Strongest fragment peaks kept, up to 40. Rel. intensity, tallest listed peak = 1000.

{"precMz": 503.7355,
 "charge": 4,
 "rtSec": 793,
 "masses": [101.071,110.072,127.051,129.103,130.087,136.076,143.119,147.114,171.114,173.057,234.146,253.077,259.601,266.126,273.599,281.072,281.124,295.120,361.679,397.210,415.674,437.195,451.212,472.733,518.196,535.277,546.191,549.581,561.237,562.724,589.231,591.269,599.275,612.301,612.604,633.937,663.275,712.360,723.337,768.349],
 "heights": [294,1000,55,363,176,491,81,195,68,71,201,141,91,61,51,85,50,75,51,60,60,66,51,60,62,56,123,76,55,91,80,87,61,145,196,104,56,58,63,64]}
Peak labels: 147.114 is y1; 234.146 is y2; 397.210 is y3; 612.301 is y6; 712.360 is y13^2+; 589.231 is b5; 295.120 is b5^2+; 437.195 is b8^2+; 129.103 is y1-H2O; 130.087 is y1-NH3; 723.337 is y7-NH3; 361.679 is y7-H2O^2+; 561.237 is a5; 266.126 is internal HQ; 101.071 is imm Q; 110.072 is imm H; 136.076 is imm Y
What it could be:
* [Delta:H(2)C(2)]-C[Carbamidomethyl]HAGHLNGVYHQGGTYSK - 0.30
* another sequence or form - 0.70

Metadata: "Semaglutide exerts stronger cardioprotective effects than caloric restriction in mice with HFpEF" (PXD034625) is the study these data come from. The biological material was derived from Mus musculus. Recorded for this sample: material: blood plasma. Peptides were produced with trypsin as the protease. For these spectra the fragmentation method was HCD.